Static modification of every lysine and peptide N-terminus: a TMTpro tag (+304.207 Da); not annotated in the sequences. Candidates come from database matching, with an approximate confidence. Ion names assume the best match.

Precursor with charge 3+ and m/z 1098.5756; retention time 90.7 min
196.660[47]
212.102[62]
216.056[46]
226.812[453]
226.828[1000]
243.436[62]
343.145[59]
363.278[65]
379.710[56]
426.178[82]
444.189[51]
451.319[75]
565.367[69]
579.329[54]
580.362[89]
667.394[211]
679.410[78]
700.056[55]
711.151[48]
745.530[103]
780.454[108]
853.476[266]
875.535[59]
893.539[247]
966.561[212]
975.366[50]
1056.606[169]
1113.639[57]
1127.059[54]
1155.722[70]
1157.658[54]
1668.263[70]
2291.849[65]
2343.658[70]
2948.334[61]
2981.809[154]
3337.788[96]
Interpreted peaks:
m/z 451.32: y1
m/z 580.36: y2
m/z 667.39: y3
m/z 853.48: y4
m/z 966.56: y5
m/z 565.37: b2
m/z 679.41: b3
m/z 780.45: b4
m/z 893.54: b5
m/z 1056.61: b6
m/z 1157.66: b7
m/z 875.54: b5-H2O
Candidate: FLNTLYTMGPSPEPNM(ox)TILWSEK (prob. 0.55); or FLNTLYTM(ox)GPSPEPNMTILWSEK (prob. 0.45)
Neutral mass: 3292.705 Da

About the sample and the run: The enzyme used for digestion was trypsin. Data were collected on Orbitrap Fusion Lumos.